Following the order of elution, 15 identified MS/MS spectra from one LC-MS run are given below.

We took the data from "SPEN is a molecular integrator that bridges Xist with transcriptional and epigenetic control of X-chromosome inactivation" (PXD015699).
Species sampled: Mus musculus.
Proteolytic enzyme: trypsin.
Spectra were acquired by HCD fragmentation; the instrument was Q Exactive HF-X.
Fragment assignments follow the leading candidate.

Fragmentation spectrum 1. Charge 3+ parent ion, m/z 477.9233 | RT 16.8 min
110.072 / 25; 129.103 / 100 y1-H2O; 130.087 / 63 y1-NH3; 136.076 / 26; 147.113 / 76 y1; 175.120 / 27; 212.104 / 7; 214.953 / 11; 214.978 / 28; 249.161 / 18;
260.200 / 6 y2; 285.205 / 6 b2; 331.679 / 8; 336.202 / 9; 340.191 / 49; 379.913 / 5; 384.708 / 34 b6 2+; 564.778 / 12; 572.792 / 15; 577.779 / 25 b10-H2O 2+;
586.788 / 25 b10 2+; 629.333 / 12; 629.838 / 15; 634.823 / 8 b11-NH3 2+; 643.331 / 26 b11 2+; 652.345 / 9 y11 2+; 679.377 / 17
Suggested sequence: KRPRDDTDSTLK [high, 90%]
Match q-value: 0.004 | Order not shown by the fragments: P3-D6, T7-T10

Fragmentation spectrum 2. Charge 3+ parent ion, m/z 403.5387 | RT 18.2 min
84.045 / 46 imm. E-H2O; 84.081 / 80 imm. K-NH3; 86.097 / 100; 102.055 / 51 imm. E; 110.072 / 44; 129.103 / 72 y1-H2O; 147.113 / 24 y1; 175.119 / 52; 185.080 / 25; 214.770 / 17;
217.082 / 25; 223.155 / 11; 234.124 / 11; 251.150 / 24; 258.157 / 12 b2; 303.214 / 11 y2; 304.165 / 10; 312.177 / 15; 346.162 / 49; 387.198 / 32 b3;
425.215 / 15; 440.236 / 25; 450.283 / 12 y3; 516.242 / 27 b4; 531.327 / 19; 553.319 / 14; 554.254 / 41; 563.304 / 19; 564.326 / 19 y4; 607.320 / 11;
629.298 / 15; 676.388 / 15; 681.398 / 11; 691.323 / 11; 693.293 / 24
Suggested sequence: RTEEENFRK [high, 90%]
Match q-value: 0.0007 | Order not shown by the fragments: R1-T2

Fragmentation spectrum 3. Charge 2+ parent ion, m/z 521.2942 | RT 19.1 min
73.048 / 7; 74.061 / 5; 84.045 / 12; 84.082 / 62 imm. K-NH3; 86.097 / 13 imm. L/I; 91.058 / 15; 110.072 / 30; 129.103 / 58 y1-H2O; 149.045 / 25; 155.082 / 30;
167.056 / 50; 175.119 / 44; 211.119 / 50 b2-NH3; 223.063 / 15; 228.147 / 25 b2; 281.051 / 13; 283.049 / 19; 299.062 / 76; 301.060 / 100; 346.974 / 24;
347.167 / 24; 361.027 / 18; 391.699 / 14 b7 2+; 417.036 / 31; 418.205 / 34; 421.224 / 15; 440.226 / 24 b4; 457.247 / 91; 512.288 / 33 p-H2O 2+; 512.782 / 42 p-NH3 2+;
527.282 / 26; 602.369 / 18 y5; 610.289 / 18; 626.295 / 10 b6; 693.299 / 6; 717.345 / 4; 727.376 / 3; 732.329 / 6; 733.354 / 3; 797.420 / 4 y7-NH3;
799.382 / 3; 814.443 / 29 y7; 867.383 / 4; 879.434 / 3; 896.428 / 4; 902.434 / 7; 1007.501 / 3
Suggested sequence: ARPDADRLK [high, 95%]
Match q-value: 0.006 | Order not shown by the fragments: A1-R2, P3-D4, A5-D6, L8-K9

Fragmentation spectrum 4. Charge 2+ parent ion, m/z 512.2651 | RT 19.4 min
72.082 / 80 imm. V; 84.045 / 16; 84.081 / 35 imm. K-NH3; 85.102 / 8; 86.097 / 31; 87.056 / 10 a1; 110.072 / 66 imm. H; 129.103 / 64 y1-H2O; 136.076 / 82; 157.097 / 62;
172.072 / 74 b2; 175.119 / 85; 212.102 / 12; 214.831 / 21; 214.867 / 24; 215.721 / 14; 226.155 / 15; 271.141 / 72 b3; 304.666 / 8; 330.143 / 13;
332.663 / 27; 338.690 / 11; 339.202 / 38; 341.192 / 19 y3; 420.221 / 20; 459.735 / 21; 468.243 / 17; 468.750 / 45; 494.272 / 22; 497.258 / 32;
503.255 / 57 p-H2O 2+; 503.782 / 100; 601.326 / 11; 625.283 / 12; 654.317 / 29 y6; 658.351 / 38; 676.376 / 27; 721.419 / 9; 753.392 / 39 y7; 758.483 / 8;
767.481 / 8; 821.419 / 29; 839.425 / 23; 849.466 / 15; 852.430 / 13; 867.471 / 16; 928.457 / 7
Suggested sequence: NGVVTPDHGK [high, 90%]
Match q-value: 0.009 | Order not shown by the fragments: N1-G2, T5-D7, H8-K10

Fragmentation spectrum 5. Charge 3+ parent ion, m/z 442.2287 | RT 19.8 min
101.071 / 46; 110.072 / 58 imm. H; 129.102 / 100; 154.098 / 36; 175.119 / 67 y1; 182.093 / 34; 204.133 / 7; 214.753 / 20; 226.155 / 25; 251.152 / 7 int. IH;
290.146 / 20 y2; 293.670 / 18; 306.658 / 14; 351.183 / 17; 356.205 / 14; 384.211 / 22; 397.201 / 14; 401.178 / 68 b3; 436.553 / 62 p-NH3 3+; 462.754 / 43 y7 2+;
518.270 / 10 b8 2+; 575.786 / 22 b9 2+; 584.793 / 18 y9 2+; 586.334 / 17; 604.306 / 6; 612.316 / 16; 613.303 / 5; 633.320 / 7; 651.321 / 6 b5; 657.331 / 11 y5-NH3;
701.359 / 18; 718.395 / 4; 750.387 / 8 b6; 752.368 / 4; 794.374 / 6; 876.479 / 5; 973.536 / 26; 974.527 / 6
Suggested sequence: REDIHVREDR [very high, 99%]
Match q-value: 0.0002 | Order not shown by the fragments: E2-D3, I4-H5, R7-E8

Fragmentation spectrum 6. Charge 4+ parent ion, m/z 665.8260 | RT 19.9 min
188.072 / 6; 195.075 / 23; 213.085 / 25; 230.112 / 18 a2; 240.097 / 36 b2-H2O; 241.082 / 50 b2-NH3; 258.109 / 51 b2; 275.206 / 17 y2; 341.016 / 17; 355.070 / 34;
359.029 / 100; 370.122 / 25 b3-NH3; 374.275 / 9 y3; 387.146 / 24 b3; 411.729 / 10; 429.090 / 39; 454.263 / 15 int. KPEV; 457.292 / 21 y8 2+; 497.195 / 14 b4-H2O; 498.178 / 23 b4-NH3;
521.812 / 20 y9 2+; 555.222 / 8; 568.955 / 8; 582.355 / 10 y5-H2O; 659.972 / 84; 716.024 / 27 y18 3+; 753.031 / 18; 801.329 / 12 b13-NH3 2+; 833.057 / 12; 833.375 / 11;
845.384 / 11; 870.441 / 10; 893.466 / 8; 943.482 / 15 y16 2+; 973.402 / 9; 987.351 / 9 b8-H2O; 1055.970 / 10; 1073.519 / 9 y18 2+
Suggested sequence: QEEQMETEQQNKDEGKKPEVKK [high, 90%]
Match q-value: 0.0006 | Order not shown by the fragments: Q1-E2, M5-E6, T7-D13, G15-E19

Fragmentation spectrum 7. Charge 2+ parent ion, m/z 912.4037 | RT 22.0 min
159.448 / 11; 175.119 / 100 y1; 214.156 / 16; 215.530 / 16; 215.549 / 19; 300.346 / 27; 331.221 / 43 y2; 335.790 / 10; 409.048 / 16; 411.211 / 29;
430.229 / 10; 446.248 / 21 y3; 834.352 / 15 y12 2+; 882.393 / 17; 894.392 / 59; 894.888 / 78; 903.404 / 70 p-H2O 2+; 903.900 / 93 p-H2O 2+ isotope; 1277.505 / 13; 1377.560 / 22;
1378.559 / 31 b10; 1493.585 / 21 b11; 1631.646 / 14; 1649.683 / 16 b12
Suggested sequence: RMEEEQHHWDDRR [high, 90%]
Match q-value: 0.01 | Order not shown by the fragments: M2-D10

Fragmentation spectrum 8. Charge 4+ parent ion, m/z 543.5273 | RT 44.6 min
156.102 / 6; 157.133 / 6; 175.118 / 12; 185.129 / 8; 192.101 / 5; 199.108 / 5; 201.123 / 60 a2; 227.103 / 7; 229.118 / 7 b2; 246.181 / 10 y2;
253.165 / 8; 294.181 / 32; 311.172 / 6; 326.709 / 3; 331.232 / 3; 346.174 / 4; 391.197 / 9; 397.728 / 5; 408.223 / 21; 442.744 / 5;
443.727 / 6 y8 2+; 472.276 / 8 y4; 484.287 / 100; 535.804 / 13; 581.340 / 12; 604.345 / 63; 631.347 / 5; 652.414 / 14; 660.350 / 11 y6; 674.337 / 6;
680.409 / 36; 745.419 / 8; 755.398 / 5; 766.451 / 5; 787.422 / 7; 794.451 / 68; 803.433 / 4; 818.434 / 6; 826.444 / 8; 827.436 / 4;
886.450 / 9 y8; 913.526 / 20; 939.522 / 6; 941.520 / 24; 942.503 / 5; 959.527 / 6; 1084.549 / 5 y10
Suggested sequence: DIYTIDHTKPTPESTPEVK [high, 90%]
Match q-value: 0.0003 | Order not shown by the fragments: D1-I2, Y3-K9, P10-T11, P12-E13, S14-T15, P16-E17, V18-K19
Further peaks fit a co-eluting peptide: LRVDPVNFK, charge 2, m/z 544.32; its peaks: y2 294.18, y3 408.22, b4 484.29, b5 581.34, y5 604.35, b6 680.41, b7 794.45, y7 818.43, b8 941.52

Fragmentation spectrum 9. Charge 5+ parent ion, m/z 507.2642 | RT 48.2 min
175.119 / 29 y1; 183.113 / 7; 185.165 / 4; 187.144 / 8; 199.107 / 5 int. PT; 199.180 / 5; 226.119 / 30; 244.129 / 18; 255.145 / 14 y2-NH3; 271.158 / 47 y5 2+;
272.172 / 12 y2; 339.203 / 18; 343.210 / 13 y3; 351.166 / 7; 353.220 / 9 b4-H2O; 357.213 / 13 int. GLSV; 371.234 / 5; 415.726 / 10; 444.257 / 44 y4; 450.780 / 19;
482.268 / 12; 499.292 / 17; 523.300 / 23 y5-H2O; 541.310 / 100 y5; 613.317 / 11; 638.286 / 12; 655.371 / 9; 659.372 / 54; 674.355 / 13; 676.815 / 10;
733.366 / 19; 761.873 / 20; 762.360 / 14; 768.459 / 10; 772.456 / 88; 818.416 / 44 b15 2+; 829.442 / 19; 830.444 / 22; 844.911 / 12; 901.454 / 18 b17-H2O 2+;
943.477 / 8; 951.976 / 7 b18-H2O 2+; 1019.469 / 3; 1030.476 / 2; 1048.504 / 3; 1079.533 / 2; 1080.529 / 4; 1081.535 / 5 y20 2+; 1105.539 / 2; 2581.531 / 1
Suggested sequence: LGLSVFTHHRVDSEGPSTAPTAPR [high, 90%]
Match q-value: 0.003 | Order not shown by the fragments: L1-S4, V5-G15, P16-A19

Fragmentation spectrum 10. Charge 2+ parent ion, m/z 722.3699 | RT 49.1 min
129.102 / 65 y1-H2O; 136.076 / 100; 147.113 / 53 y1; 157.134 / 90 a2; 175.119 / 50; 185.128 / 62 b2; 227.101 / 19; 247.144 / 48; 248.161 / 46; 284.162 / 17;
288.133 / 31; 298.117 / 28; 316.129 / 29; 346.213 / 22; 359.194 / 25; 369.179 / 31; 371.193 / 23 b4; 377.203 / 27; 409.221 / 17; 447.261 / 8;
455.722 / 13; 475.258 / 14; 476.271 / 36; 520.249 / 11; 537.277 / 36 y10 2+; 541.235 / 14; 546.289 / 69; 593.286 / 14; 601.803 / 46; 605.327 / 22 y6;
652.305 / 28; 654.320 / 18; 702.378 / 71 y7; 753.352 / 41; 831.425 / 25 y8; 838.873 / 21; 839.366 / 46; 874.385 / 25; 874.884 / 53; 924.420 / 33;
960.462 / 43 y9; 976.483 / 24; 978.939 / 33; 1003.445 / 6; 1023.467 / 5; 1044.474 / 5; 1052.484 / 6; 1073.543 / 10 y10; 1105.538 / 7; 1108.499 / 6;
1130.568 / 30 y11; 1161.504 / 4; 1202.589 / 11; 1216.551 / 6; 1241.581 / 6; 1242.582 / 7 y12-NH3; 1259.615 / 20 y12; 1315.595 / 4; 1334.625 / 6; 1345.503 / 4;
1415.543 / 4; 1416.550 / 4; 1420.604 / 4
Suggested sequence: AIEGLEEPNGSSLK [very high, 99%]
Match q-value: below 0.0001 | Order not shown by the fragments: A1-I2, N9-L13

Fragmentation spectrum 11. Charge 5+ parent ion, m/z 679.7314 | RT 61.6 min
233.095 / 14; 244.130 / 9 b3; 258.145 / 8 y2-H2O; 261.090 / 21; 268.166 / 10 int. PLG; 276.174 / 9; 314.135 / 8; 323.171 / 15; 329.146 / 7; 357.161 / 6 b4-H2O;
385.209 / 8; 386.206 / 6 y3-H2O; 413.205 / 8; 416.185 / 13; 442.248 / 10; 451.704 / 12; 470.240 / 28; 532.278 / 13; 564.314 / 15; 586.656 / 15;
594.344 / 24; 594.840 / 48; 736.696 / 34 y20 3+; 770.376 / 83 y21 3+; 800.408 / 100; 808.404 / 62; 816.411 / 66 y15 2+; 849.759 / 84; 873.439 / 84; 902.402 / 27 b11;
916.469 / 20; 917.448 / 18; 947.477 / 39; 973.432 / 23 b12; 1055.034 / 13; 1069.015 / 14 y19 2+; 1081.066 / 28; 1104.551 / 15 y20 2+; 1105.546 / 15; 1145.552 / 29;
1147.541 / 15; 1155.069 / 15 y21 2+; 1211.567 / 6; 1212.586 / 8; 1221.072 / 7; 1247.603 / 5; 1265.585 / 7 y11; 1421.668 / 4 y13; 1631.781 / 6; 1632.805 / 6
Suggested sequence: VGSMEGGAAAAALTADDFKPLGVGLSHSENHQEK [high, 90%]
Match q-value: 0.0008 | Order not shown by the fragments: V1-S3, M4-A11, D16-K19, P20-L21, G22-V23, G24-K34

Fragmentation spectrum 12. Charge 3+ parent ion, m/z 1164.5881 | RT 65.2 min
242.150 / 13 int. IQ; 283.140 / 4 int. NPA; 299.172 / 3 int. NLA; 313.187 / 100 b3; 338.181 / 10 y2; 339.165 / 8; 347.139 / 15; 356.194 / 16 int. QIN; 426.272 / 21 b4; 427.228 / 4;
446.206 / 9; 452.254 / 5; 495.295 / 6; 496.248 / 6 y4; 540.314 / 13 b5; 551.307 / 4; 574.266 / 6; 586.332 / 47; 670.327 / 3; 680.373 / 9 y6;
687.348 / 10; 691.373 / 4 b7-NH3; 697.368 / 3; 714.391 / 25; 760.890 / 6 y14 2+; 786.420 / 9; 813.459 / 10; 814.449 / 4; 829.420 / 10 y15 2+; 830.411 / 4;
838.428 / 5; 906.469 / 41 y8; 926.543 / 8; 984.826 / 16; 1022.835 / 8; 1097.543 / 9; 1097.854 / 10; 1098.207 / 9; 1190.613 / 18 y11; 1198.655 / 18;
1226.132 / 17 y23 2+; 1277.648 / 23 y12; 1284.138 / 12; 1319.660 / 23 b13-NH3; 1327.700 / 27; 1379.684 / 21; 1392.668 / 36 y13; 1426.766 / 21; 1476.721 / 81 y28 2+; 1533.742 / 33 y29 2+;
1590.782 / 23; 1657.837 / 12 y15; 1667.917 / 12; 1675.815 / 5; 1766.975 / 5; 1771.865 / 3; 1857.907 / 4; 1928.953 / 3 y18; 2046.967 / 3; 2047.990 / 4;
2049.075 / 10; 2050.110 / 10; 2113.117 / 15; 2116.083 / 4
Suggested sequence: AIQINPAFADAHSNLASIHKDSGNIPEAIASYR [high, 90%]
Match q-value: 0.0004 | Order not shown by the fragments: A1-Q3, P6-D10, A11-L15, A16-I18, G23-I25, P26-E27, A28-I29, A30-S31, Y32-R33

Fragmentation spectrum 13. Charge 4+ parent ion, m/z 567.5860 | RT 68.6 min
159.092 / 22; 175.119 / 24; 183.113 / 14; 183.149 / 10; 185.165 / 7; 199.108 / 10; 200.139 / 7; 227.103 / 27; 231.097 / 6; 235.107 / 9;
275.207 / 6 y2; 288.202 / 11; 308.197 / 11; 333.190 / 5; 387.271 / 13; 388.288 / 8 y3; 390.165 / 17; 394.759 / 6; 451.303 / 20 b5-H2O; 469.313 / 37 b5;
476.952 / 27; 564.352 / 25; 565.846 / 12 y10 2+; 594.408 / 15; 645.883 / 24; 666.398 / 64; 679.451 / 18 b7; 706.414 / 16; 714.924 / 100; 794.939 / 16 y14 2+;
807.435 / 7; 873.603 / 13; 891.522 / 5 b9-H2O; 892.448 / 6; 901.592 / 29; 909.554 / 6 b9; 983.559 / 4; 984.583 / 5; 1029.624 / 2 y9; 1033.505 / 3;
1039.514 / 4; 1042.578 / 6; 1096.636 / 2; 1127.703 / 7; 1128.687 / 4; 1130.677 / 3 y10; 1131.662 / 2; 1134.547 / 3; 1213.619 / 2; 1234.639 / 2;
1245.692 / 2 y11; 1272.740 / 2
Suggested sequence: KGLIGPLTELDTKDVDALLKK [high, 90%]
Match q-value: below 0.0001 | Order not shown by the fragments: K1-G5, P6-L7, T8-E9, K13-L18

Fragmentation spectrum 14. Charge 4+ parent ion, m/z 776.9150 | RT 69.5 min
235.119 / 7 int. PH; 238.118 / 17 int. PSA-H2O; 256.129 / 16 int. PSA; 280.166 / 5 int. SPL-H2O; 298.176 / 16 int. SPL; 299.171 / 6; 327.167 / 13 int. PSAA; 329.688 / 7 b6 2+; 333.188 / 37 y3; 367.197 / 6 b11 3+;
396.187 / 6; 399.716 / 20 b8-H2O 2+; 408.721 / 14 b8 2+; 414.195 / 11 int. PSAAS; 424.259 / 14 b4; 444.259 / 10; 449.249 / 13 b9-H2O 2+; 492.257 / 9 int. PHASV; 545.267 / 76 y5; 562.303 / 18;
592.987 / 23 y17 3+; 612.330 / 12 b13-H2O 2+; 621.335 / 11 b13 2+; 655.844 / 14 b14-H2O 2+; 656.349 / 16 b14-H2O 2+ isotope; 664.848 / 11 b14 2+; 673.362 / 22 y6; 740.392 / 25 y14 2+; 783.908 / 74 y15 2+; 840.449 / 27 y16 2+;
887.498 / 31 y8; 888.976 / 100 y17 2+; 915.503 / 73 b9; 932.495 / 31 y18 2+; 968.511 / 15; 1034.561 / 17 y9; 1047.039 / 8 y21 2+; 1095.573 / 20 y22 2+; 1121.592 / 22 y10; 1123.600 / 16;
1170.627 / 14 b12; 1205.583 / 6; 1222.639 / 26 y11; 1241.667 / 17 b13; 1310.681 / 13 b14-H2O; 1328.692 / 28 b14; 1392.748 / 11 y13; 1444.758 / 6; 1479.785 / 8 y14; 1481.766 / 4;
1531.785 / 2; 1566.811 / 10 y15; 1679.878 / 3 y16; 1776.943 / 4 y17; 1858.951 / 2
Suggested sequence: [-17.0265]-QAKLPHASVPSAASPLSSGLTSFTLKPDGTR [very high, 99%]
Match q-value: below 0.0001 | Order not shown by the fragments: Q1-L4, P5-H6, A7-S8, G19-L20, T24-L25, P27-D28, G29-R31

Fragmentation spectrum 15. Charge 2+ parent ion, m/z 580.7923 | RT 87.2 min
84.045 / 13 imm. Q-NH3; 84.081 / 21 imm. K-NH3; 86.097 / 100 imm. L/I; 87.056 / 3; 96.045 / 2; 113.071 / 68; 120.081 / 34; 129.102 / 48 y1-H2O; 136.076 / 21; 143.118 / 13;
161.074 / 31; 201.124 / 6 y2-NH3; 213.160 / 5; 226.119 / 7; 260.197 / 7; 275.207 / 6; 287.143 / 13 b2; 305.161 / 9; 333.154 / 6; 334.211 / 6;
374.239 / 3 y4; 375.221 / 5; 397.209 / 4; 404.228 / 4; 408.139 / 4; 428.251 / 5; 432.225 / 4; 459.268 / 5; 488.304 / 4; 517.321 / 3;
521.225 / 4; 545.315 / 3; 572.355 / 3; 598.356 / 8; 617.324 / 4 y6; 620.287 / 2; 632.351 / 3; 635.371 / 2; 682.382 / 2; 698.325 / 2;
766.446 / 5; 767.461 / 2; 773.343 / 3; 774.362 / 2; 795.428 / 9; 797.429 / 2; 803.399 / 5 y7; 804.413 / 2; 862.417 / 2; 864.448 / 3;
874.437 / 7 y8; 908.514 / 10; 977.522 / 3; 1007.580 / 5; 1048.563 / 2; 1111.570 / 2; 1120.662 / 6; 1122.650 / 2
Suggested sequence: [+42.0106]-MLAWQDVGAK [high, 90%]
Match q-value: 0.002 | Order not shown by the fragments: M1-L2, Q5-D6, V7-K10
Further peaks fit a co-eluting peptide: GLKEGIPALDNFLDKL, charge 3, m/z 581.66; its peaks: y2 260.20, y3 375.22, b4 428.25, y4 488.30, b6 598.36, y5 635.37, b8 766.45, y7 864.45, y8 977.52, y9 1048.56